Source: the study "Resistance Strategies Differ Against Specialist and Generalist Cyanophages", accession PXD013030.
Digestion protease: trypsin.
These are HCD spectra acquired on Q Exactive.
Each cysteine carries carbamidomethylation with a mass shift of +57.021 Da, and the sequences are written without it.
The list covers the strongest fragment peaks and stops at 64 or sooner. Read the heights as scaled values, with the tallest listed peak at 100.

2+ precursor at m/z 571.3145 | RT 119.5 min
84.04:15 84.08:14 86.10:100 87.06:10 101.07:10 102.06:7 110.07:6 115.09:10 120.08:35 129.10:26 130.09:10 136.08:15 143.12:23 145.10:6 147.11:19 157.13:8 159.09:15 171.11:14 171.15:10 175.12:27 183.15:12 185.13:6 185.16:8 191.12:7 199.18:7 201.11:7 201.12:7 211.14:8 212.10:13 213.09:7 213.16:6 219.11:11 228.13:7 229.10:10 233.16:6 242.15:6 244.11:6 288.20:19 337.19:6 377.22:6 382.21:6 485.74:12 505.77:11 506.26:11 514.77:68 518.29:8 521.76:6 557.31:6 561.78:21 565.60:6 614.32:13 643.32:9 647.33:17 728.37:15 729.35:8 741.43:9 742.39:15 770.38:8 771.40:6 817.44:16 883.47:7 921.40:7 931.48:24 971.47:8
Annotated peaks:
| m/z | ion |
|---|---|
| 175.12 | y1 +R |
| 288.20 | y2 +L |
| 518.29 | y4 +TE |
| 647.33 | y5 +E |
| 817.44 | y7 +GL |
| 931.48 | y8 +N |
| 514.77 | y9 2+ +P |
| 211.14 | b2 +LP |
| 382.21 | b4 +NG |
| 505.77 | y9-H2O 2+ |
| 506.26 | y9-NH3 2+ |
| 183.15 | a2 |
| 84.04 | E-H2O immonium |
| 86.10 | L/I immonium |
| 87.06 | N immonium |
| 102.06 | E immonium |
Top candidate: LPNGLETELR (prob. 99%)
Modified residues: none; Intensity explained: 42%; Backbone bonds with an ion: 8 of 9; Observed mass: 1140.614 Da; Order not fixed by the main ion series: T7-E8
Likely also present: GLGWNGPDVAR (2+), giving b2 171.11, b3 228.13, y5 557.31, y6 614.32, y7 728.37, y9 971.47